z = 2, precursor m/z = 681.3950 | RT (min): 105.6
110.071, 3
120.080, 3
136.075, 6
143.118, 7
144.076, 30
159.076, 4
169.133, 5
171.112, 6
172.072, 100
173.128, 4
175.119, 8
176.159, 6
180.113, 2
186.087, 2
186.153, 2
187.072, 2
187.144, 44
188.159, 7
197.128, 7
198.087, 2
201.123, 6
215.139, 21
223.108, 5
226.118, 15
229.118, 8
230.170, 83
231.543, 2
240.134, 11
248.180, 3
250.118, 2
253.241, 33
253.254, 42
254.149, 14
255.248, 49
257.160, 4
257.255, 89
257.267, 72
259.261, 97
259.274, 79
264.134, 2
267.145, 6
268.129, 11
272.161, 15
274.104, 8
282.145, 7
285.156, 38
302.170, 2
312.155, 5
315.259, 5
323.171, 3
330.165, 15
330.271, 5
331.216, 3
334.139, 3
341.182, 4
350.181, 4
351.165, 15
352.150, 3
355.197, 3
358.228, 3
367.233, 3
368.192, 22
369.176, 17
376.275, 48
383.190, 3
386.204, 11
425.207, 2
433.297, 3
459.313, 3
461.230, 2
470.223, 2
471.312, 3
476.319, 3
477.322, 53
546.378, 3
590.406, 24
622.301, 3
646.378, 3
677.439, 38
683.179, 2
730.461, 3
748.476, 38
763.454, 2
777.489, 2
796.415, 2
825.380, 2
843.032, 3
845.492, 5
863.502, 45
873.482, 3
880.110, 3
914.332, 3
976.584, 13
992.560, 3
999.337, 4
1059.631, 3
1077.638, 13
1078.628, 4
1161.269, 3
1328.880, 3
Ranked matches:
1. NGITIDASITK(tmt) (confidence 0.50)
2. NGITIDASLTK(tmt) (confidence 0.50)
Fragment ions (first sequence):
m/z 144.08: a2
m/z 172.07: b2
m/z 230.17: cleaved tag
m/z 254.15: internal GIT-H2O
m/z 257.16: a3
m/z 267.15: b3-H2O
m/z 268.13: b3-NH3
m/z 272.16: internal GIT
m/z 274.10: internal DAS
m/z 285.16: b3
m/z 302.17: internal SIT
m/z 312.16: internal TID-H2O
m/z 330.17: internal TID
m/z 368.19: b4-H2O
m/z 369.18: b4-NH3
m/z 376.28: y1
m/z 386.20: b4
m/z 459.31: y2-H2O
m/z 477.32: y2
m/z 590.41: y3
m/z 677.44: y4
m/z 730.46: y5-H2O
m/z 748.48: y5
m/z 845.49: y6-H2O
m/z 863.50: y6
m/z 976.58: y7
m/z 1059.63: y8-H2O
m/z 1077.64: y8

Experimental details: This one is from Mytilus galloprovincialis. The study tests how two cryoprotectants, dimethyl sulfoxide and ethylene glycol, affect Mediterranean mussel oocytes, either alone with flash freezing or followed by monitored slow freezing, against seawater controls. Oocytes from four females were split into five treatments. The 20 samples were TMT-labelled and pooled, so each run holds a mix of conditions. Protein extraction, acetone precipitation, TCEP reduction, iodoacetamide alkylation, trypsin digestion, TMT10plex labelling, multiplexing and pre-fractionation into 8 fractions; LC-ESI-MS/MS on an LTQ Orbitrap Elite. Sample conditions: material: oocytes; multiplexed conditions: seawater control, DMSO 1.5 M, ethylene glycol 1.5 M, each cryoprotectant with flash freezing or monitored slow freezing; fraction: 3. Protein cleavage by trypsin. Measurements were performed with LTQ Orbitrap Elite as the instrument.